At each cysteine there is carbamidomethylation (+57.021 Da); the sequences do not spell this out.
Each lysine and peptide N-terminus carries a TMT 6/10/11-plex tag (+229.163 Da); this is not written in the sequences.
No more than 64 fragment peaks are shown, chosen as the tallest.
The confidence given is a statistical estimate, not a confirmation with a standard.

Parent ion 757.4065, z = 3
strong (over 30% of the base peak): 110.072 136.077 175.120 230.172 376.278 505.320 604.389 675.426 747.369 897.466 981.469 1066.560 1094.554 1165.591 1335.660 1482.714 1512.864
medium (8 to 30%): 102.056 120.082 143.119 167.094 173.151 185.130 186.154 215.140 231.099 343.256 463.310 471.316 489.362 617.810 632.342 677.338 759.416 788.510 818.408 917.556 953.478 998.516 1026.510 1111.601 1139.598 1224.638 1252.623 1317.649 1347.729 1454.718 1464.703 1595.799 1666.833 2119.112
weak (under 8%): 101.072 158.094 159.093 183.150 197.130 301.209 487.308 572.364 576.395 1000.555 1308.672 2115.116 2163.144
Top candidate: MRDDAYLASTELAVEK (high)
Modified residues: only the fixed ones
Elemental formula: C93[13C]8H166N22[15N]2O32S
Calculated mass: 2269.2030 Da
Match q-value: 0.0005
Marked peaks: 102.056 (Imm-E); 136.077 (Imm-Y); 185.130 (internal-LA); 230.172 (tag ion); 231.099 (internal-TE); 376.278 (y1); 487.308 (y2-H2O); 505.320 (y2); 604.389 (y3); 617.810 (b9-H2O++); 632.342 (b3); 675.426 (y4); 677.338 (b10++); 747.369 (b4); 788.510 (y5); 818.408 (b5); 917.556 (y6); 953.478 (a6); 981.469 (b6); 1066.560 (a7); 1094.554 (b7); 1165.591 (b8); 1252.623 (b9); 1335.660 (b10-H2O); 1454.718 (a11); 1464.703 (b11-H2O); 1482.714 (b11); 1595.799 (b12); 1666.833 (b13)

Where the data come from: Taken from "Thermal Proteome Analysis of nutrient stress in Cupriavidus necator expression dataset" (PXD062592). Derived from Cupriavidus necator H16. Experimental condition: strain: H16; material: cells. Enzymatic digestion was performed using trypsin. MS instrument: Q Exactive. These are deconvoluted peaks, so an ion of higher charge, the precursor included, can appear at its 1+ m/z.